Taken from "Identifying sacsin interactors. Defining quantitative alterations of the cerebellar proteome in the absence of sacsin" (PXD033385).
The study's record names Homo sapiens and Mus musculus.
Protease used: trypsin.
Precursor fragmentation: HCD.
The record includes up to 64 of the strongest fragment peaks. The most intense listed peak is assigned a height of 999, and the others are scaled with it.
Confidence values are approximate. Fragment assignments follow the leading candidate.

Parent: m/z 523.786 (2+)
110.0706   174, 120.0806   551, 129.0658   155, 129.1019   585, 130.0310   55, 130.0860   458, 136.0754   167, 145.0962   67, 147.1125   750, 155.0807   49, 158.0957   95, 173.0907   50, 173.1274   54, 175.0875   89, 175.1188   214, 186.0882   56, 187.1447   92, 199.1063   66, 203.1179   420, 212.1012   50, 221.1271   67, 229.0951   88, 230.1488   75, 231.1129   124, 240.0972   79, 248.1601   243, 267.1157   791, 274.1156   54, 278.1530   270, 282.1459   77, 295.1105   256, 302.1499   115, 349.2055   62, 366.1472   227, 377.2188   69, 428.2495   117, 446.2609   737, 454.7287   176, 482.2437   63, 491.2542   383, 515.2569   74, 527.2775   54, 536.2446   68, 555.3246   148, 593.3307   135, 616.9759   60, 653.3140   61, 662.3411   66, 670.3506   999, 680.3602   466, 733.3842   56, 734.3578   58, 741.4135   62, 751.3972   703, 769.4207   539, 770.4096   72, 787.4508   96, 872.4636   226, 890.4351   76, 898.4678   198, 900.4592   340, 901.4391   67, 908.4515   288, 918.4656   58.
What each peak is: 147.1125 y1 +K, 278.1530 y2 +M, 377.2188 y3 +V, 555.3246 b5, 670.3506 b6 +D, 769.4207 b7 +V, 900.4592 b8 +M, 129.1019 y1-H2O, 130.0860 y1-NH3, 872.4636 a8
Call: RGIIDDVMK
Est. probability: 98%
Molecular formula: C44H79N13O14S; Calculated monoisotopic mass: 1045.5590 Da; Backbone bonds with an ion: 4 of 8; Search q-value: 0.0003; Observed mass: 1045.557 Da; Residues the ladder does not order: R1-D5
Probably mixed in: M(ox)FASFPTTK, 2+, precursor 523.25. Ions: 248.1601 y2, 295.1105 b2, 349.2055 y3, 366.1472 b3, 446.2609 y4, 593.3307 y5, 680.3602 y6, 751.3972 y7, 898.4678 y8